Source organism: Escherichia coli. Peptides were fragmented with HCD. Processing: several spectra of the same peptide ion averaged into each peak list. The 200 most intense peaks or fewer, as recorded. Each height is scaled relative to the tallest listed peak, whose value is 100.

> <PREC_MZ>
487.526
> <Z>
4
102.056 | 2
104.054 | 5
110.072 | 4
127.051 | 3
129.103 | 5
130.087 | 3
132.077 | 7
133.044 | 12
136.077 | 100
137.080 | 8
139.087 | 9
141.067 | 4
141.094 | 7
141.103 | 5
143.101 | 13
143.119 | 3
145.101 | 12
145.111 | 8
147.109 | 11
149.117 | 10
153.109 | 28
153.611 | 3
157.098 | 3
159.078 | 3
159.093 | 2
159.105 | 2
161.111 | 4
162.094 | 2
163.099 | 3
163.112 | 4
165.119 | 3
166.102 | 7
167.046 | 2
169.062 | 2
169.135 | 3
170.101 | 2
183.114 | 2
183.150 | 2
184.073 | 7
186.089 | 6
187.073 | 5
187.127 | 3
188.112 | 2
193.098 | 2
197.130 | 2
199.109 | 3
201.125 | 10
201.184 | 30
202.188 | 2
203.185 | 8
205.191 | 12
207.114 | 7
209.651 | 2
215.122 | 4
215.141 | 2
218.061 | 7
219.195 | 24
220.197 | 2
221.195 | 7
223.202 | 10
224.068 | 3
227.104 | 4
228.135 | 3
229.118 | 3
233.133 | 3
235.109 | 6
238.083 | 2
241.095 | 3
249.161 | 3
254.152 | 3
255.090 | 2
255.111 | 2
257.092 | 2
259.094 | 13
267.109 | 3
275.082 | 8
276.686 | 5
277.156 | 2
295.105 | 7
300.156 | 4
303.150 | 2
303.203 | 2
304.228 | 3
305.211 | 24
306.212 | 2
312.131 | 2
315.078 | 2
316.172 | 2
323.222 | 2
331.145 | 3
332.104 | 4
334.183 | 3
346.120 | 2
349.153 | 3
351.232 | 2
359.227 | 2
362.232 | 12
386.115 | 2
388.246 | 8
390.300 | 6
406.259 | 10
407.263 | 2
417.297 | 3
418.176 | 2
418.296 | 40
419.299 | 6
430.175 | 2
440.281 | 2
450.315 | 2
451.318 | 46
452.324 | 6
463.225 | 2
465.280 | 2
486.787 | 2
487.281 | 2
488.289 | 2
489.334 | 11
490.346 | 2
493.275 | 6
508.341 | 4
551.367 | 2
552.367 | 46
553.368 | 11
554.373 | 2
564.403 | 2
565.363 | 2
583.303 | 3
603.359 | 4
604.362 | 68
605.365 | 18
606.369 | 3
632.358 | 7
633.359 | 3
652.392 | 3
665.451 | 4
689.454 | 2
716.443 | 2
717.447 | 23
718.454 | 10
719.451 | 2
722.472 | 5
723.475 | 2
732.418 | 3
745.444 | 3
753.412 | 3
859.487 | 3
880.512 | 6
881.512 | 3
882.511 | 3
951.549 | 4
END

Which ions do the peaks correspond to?
133.04 (imm C(cam)); 136.08 (imm Y); 137.08 (imm Y isotope); 159.08 (internal-AD-CO); 186.09 (internal-AN); 187.07 (internal-AD); 197.13 (internal-IT-H2O); 201.13 (internal-DI-CO); 207.11 (internal-YA-CO); 215.14 (internal-IT); 218.06 (internal-C(+57.02)G); 229.12 (internal-DI); 235.11 (internal-YA); 249.16 (internal-IY-CO); 275.08 (internal-NC(+57.02)); 276.69 (y2²⁺); 277.16 (internal-IY); 300.16 (internal-ADI); 305.21 (whole tag); 306.21 (whole tag isotope); 331.15 (internal-C(+57.02)GI); 332.10 (internal-NC(+57.02)G); 346.12 (internal-ANC(+57.02)); 349.15 (internal-YAN); 390.30 (a1); 418.30 (b1); 419.30 (b1 isotope); 451.32 (y1); 452.32 (y1 isotope); 463.23 (internal-ADIY); 489.33 (b2); 552.37 (y2); 553.37 (y2 isotope); 554.37 (y2 2nd isotope); 604.36 (b3); 605.37 (b3 isotope); 606.37 (b3 2nd isotope); 665.45 (y3); 689.45 (a4); 717.45 (b4); 718.45 (b4 isotope); 719.45 (b4 2nd isotope); 722.47 (y4); 723.48 (y4 isotope); 880.51 (b5); 881.51 (b5 isotope); 882.51 (b5 2nd isotope); 951.55 (b6)

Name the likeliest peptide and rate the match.
(+304.21)-IADIYANC(+57.02)GITK(+304.21) 0.99

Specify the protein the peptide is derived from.
Phosphopentomutase (deoB, P0A6K6), residues 260 to 271.

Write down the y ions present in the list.
y1, y2, y3 and y4.

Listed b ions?
b1, b2, b3, b4, b5 and b6.

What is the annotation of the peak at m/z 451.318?
It is y1 at m/z 451.318: the last residue (K), charge 1+.